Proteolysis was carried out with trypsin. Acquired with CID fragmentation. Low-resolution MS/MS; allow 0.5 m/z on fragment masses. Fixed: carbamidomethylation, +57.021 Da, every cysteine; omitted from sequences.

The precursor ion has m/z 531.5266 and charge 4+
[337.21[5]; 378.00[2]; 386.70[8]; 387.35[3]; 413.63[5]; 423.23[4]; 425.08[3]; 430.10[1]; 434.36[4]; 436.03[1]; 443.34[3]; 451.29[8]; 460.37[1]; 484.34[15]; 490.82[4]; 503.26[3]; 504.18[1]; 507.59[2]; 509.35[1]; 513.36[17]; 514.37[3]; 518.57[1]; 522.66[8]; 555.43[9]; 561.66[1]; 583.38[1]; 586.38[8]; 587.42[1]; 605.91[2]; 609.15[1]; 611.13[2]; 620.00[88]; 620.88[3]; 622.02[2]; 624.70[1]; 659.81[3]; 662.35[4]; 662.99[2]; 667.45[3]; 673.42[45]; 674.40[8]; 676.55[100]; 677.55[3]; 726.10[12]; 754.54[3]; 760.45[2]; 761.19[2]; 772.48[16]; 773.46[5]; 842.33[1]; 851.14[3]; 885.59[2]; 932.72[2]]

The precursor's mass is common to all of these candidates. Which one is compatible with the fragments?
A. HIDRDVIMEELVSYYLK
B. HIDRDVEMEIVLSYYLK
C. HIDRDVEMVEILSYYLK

A = HIDRDVIMEELVSYYLK. Totals of matched b and y ions: 26 for A, 18 for B and 15 for C.

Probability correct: 99%
Peak identities: 337.21 is y5 2+, 386.70 is y6 2+, 423.23 is y3, 443.34 is y7 2+, 451.29 is b11 3+, 484.34 is b12 3+, 490.82 is b8 2+, 513.36 is b13 3+, 555.43 is b9 2+, 586.38 is y4, 587.42 is y4 isotope, 620.00 is b10 2+, 673.42 is y5, 674.40 is y5 isotope, 676.55 is b11 2+, 726.10 is b12 2+, 754.54 is y6-H2O, 772.48 is y6, 773.46 is y6 isotope, 851.14 is b14 2+